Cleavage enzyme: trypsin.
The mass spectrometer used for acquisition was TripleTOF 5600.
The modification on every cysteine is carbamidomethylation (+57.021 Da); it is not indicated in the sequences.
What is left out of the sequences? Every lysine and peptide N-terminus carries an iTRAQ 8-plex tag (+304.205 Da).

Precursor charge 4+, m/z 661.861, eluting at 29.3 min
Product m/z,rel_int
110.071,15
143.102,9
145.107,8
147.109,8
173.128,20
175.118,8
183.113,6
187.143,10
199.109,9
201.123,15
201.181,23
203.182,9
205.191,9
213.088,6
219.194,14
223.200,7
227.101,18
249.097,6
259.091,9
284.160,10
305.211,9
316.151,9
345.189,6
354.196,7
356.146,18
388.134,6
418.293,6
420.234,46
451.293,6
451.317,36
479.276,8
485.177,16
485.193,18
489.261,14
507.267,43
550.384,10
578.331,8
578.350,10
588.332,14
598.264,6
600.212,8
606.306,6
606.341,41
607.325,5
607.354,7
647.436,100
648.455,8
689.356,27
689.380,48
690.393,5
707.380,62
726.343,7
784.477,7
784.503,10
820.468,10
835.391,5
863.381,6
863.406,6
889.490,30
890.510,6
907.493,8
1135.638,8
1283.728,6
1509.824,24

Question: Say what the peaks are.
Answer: {"y1": 451.317, "y2": 550.384, "y3": 647.436, "y4": 784.503, "y8": 1283.728, "y10": 1509.824, "b1": 420.234, "b2": 507.267, "b3": 606.341, "b4": 707.380, "b5": 820.468, "b6": 907.493, "b2-H2O": 489.261, "b3-H2O": 588.332, "b4-H2O": 689.380, "b6-H2O": 889.490, "a2": 479.276, "a3": 578.350, "int. VT-CO": 173.128, "int. VT-H2O": 183.113, "int. PE-CO": 199.109, "int. VT": 201.123, "int. DP": 213.088, "int. PE": 227.101, "int. EE": 259.091, "int. SLD": 316.151, "int. PEE": 356.146, "int. EEE": 388.134, "imm. H": 110.071, "whole tag": 305.211}

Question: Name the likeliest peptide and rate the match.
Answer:
  DSVTISLDPEEEIQHPVK	0.99

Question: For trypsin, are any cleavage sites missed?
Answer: Count: 0.

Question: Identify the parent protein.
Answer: Transglutaminase-like domain-containing protein (TGM3, A0ABI7YQW0), residues 614 to 631.